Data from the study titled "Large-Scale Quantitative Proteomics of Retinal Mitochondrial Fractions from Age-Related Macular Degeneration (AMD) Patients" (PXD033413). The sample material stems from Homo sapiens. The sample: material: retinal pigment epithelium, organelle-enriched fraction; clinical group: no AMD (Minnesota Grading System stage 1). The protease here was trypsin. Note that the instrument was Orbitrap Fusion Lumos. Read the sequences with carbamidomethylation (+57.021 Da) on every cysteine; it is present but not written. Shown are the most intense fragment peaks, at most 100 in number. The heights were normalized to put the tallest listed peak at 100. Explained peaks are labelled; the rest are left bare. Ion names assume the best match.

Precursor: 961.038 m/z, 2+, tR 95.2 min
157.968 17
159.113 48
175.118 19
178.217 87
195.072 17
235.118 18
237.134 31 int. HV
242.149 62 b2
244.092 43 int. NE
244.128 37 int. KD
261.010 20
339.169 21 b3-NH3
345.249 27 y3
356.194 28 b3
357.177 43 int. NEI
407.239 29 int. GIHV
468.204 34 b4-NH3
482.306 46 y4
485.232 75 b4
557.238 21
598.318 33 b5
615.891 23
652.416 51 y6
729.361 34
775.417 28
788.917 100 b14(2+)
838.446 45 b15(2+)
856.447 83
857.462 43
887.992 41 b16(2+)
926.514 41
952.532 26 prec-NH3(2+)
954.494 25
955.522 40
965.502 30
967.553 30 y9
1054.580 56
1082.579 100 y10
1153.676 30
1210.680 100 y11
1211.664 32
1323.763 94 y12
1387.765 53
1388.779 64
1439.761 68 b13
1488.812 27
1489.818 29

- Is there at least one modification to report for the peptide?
  None.

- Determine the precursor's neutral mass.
  1920.061 Da [(m/z − 1.00728) × 2].

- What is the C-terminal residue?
  Lysine (K).

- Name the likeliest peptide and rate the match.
  - LQNEILKDLSDGIHVVK [0.99]